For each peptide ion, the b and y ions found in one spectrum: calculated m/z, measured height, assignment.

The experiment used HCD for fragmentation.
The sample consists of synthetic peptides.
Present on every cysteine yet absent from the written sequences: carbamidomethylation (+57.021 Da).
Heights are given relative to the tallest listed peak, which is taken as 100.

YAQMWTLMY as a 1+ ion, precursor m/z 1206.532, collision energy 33
235.108  19 = b2
313.122  8 = y2
363.166  100 = b3
494.207  22 = b4
680.286  10 = b5
713.333  4 = y5
781.334  12 = b6
894.418  6 = b7

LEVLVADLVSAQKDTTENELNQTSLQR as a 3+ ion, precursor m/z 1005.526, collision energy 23
175.119  45 = y1
243.134  65 = b2
303.178  31 = y2
342.202  74 = b3
416.262  19 = y3
455.286  45 = b4
503.294  46 = y4
554.355  36 = b5
604.341  42 = y5
625.392  18 = b6
716.855  11 = y12++
732.400  27 = y6
740.419  14 = b7
846.443  60 = y7
853.503  31 = b8
888.940  20 = y15++
952.571  21 = b9
952.969  19 = y16++
959.527  56 = y8
988.488  62 = y17++
1028.526  34 = b19++
1032.004  79 = y18++
1039.603  84 = b10
1081.538  48 = y19++
1085.068  13 = b20++
1088.569  12 = y9
1138.080  19 = y20++
1195.593  36 = y21++
1202.612  19 = y10
1206.119  13 = b22++
1231.112  100 = y22++
1280.646  57 = y23++
1331.655  12 = y11
1337.188  42 = y24++
1386.722  23 = y25++

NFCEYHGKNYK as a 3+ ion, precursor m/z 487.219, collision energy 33
147.113  23 = y1
262.119  13 = b2
305.171  6 = y5++
310.176  16 = y2
373.701  27 = y6++
422.149  2 = b3
424.219  14 = y3
455.233  30 = y7++
518.719  2 = b8++
519.754  39 = y8++
552.314  6 = y4
599.769  100 = y9++
609.336  45 = y5
673.303  26 = y10++
746.394  23 = y6
909.458  11 = y7
1036.431  1 = b8
1038.500  4 = y8

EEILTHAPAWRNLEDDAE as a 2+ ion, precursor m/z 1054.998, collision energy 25
259.092  13 = b2
372.177  16 = b3
723.367  20 = b6
762.347  12 = y13++
794.404  68 = b7
812.871  19 = y14++
830.926  10 = b14++
869.413  10 = y15++
888.439  23 = b15++
945.953  39 = b16++
981.471  15 = b17++
1315.591  100 = y11
1386.628  38 = y12
1523.687  17 = y13
1624.735  11 = y14

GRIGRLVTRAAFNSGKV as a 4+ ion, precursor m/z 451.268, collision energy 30
118.086  20 = y1
214.130  1 = b2
246.181  3 = y2
270.672  6 = b5++
337.217  2 = b9+++
384.235  1 = b4
384.576  1 = b11+++
390.235  2 = y4
433.598  4 = b12+++
471.613  11 = b13+++
473.612  2 = y13+++
500.623  24 = b14+++
519.630  100 = b15+++
525.788  1 = y10++
530.314  3 = y15+++
562.329  72 = b16+++
649.894  2 = b12++
706.915  3 = b13++
778.942  6 = b15++

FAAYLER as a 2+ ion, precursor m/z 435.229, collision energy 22
175.119  3 = y1
219.113  68 = b2
290.150  15 = b3
290.658  1 = y4++
304.162  5 = y2
326.177  3 = y5++
361.695  1 = y6++
417.246  17 = y3
453.213  1 = b4
566.297  1 = b5
580.309  28 = y4
651.346  100 = y5
695.340  1 = b6
722.383  25 = y6

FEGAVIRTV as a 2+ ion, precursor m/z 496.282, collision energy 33
118.086  1 = y1
219.134  1 = y2
277.118  19 = b2
294.197  1 = y5++
334.140  13 = b3
375.235  7 = y3
405.177  2 = b4
437.743  1 = b8++
488.319  21 = y4
504.245  1 = b5
587.388  20 = y5
658.425  8 = y6
715.446  100 = y7
773.430  1 = b7
844.489  18 = y8

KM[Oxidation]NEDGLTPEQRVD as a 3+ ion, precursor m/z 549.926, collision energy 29
134.045  2 = y1
195.111  1 = y3++
233.113  1 = y2
276.138  1 = b2
346.139  2 = b6++
372.188  96 = y6++
389.214  2 = y3
390.181  1 = b3
402.681  2 = b7++
422.712  15 = y7++
453.205  23 = b8++
517.273  17 = y4
519.223  1 = b4
630.282  1 = b11++
634.250  4 = b5
646.315  15 = y5
691.272  24 = b6
743.368  100 = y6
757.867  1 = b13++
804.356  35 = b7
844.416  9 = y7
905.403  13 = b8

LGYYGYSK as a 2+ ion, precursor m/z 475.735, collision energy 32
147.113  24 = y1
171.113  34 = b2
234.145  35 = y2
309.150  2 = y5++
334.176  10 = b3
390.682  2 = y6++
397.208  18 = y3
419.193  5 = y7++
454.230  60 = y4
617.293  66 = y5
780.356  42 = y6
837.378  100 = y7

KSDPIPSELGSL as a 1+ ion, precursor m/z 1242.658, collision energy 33
132.102  1 = y1
216.134  2 = b2
219.134  1 = y2
276.155  2 = y3
331.161  32 = b3
389.239  3 = y4
428.214  8 = b4
518.282  2 = y5
541.298  55 = b5
605.314  2 = y6
638.351  3 = b6
702.367  100 = y7
725.383  4 = b7
815.451  3 = y8
854.425  12 = b8
912.504  17 = y9
967.509  11 = b9
1024.531  4 = b10
1027.531  2 = y10
1111.563  5 = b11
1114.563  1 = y11

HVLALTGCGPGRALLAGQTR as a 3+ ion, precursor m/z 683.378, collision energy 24
237.135  44 = b2
350.219  8 = b3
421.256  5 = b4
534.340  4 = b5
598.847  2 = y12++
645.368  2 = y6
702.382  1 = b14++
707.373  9 = y14++
757.896  12 = y15++
814.438  12 = y16++
849.957  22 = y17++
906.499  100 = y18++
956.033  15 = y19++

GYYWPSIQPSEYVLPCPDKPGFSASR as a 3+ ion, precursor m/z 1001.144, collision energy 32
175.119  14 = y1
221.092  29 = b2
384.155  67 = b3
420.220  5 = y4
425.233  3 = y8++
531.272  7 = y10++
570.235  22 = b4
611.288  4 = y11++
659.814  18 = y12++
716.356  12 = y13++
721.363  44 = y7
847.422  6 = y15++
849.458  52 = y8
867.404  4 = b7
911.943  4 = y16++
955.459  7 = y17++
995.462  4 = b8
1003.986  64 = y18++
1061.537  27 = y10
1068.015  8 = y19++
1124.557  10 = y20++
1168.073  9 = y21++
1216.599  90 = y22++
1221.568  7 = y11
1291.607  4 = b22++
1309.639  5 = y23++
1318.621  100 = y12
1431.705  28 = y13
1530.773  8 = y14
1693.837  8 = y15

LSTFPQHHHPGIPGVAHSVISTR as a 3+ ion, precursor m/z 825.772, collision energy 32
175.119  11 = y1
201.123  9 = b2
302.171  7 = b3
400.225  12 = y7++
435.743  8 = y8++
449.239  3 = b4
476.283  9 = y4
485.277  3 = y9++
513.788  5 = y10++
543.267  10 = b9++
562.315  100 = y11++
575.351  8 = y5
620.305  27 = b11++
662.383  32 = y6
676.847  20 = b12++
695.894  29 = y14++
725.373  8 = b13++
753.884  5 = b14++
764.423  10 = y15++
799.442  26 = y7
811.410  7 = b7
832.953  7 = y16++
838.936  5 = b16++
870.479  21 = y8
901.482  7 = y17++
907.466  2 = b17++
948.469  15 = b8
950.982  2 = b18++
969.548  3 = y9
1014.038  38 = y19++
1026.569  12 = y10
1085.528  25 = b9
1087.572  5 = y20++
1123.622  91 = y11
1138.096  5 = y21++
1181.612  3 = y22++
1182.580  3 = b10
1236.706  3 = y12
1239.602  4 = b11
1293.727  5 = y13
1352.686  14 = b12
1390.780  32 = y14
1527.839  6 = y15